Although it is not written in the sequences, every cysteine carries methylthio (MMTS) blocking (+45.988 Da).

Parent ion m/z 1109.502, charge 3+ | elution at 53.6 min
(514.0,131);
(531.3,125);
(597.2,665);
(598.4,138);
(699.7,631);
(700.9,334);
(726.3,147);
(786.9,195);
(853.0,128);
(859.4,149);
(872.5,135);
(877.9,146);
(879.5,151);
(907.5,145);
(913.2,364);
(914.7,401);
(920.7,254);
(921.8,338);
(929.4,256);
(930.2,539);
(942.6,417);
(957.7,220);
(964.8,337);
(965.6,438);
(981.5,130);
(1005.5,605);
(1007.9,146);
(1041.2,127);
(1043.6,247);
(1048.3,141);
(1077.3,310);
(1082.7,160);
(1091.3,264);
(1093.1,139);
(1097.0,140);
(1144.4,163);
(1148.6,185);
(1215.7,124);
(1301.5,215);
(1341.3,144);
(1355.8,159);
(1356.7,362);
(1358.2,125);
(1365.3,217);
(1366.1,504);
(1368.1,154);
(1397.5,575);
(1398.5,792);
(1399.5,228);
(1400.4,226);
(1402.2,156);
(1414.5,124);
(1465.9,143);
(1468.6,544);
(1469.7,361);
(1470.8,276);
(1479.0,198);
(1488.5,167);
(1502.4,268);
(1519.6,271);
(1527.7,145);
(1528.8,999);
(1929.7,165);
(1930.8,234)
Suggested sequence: GN[Deamidated]WGDQKDELAGETENIAPEGAESTEPEVPR (confidence 70%); or GNWGDQ[Deamidated]KDELAGETENIAPEGAESTEPEVPR (confidence 15%); or another sequence or form (confidence 15%)
These differ only in where the modification sits.
From protein: Hyaluronan/mRNA-binding protein domain-containing protein (vig-1, H2KYR1)
Residues: 203-233
Species: Caenorhabditis elegans
Precursor neutral mass: 3325.484 Da
Peak labels, taking the likeliest candidate:
  514.0 b5-NH3
  597.2 y5
  598.4 y5 isotope
  699.7 y13++
  726.3 y6
  913.2 y17++
  930.2 b17++
  965.6 b18++
  1144.4 b10
  1148.6 y22++
  1301.5 b25++
  1365.3 b26++
  1397.5 y13
  1398.5 y26++
  1414.5 b27++
  1468.6 y14
  1469.7 y14 isotope
  1479.0 b28++
  1502.4 b14
  1519.6 b29-NH3++ or b29-H2O++
  1929.7 b18
  1930.8 b18 isotope

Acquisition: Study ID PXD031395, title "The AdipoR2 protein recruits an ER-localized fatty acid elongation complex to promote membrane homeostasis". Species in the dataset: Caenorhabditis elegans and Homo sapiens. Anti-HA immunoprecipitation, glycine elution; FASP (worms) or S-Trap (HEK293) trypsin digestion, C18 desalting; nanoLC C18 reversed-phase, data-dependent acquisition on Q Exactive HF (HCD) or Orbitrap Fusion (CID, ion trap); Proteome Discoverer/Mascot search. Experimental condition: material: whole worms; extract: anti-HA immunoprecipitate; method: Orbitrap Fusion, CID ion trap. The proteins were cleaved with trypsin. The technique used to fragment the peptides was CID. Low-resolution MS/MS; allow 0.5 m/z on fragment masses.